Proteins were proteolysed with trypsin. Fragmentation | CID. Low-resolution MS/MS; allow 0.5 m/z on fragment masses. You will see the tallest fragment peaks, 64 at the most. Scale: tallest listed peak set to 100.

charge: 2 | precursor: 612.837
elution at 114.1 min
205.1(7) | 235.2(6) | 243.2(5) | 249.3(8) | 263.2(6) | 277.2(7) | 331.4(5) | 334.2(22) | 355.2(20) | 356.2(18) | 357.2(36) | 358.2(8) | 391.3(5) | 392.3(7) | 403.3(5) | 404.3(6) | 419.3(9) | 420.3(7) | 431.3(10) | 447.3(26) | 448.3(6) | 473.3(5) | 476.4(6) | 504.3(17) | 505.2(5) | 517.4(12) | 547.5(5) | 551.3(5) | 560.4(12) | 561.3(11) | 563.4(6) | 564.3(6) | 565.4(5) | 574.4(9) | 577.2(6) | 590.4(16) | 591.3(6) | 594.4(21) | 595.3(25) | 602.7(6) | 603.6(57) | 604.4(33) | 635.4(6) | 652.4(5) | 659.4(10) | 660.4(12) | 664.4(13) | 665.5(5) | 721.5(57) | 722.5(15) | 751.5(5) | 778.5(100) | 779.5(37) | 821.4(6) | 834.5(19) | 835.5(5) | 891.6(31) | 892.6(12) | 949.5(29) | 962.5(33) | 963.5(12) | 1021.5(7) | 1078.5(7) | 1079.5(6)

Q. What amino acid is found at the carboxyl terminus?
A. Residue: lysine (K).

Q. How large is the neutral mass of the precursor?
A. Result 1223.659 Da; calc: (m/z − 1.00728) × 2.

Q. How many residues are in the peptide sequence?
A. The peptide has 12 residues.

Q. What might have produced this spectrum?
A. FGELGGFSVLAK
Probability: 0.99

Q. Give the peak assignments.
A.
y3: 331.4
y5: 517.4
y6: 664.4
y7: 721.5
y8: 778.5
y9: 891.6
b2: 205.1
b3: 334.2
b4: 447.3
b5: 504.3
b6: 561.3
b11: 1078.5
a4: 419.3
a5: 476.4
prec-H2O²⁺: 603.6
b4 iso1: 448.3
b5 iso1: 505.2
y6 iso1: 665.5
y7 iso1: 722.5
y8 iso1: 779.5
y9 iso1: 892.6
b11 iso1: 1079.5

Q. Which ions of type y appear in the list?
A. y3, y5, y6, y7, y8 and y9.

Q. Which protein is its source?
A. Nucleotide exchange factor SIL1 (A0A8W8IMW2), residues 330 to 341 (shared; other genes: 3).

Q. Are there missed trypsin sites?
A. There are none.